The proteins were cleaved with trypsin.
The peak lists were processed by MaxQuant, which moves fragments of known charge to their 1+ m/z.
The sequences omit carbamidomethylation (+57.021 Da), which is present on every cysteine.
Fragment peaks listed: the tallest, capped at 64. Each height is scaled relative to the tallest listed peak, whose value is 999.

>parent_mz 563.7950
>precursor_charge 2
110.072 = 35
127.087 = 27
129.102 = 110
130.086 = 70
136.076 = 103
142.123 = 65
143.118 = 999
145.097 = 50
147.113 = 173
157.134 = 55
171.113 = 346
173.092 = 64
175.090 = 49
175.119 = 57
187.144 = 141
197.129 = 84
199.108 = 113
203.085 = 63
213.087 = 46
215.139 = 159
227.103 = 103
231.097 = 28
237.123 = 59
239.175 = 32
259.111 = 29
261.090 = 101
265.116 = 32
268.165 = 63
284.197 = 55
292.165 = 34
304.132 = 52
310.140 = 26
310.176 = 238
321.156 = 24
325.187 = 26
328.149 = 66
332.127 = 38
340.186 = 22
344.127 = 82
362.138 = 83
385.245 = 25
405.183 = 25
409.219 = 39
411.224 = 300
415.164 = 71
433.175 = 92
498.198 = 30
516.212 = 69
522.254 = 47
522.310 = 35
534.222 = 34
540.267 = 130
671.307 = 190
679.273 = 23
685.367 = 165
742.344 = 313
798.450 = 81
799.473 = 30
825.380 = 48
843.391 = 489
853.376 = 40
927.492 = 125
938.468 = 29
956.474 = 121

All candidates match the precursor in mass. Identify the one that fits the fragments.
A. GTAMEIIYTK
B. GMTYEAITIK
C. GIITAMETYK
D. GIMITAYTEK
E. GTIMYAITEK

C, GIITAMETYK. Compare the matched b and y ions: 2 for A, 1 for B, 11 for C, 4 for D and 1 for E.

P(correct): 99%
Peak assignments: 129.102 y1-H2O, 130.086 y1-NH3, 136.076 immonium Y, 143.118 a2, 145.097 int(TA-CO), 147.113 y1, 171.113 b2, 173.092 int(TA), 175.090 int(AM-CO), 187.144 int(IT-CO), 197.129 int(IT-H2O), 203.085 int(AM), 213.087 int(ET-H2O), 215.139 int(IT), 231.097 int(ET), 237.123 int(TY-CO), 261.090 int(ME), 265.116 int(TY), 284.197 b3, 292.165 y2-H2O, 304.132 int(TAM), 310.176 y2, 332.127 int(AME), 344.127 int(MET-H2O), 362.138 int(MET), 385.245 b4, 411.224 y3, 433.175 int(TAME), 522.254 y4-H2O, 540.267 y4, 671.307 y5, 742.344 y6, 825.380 y7-H2O, 843.391 y7, 938.468 y8-H2O, 956.474 y8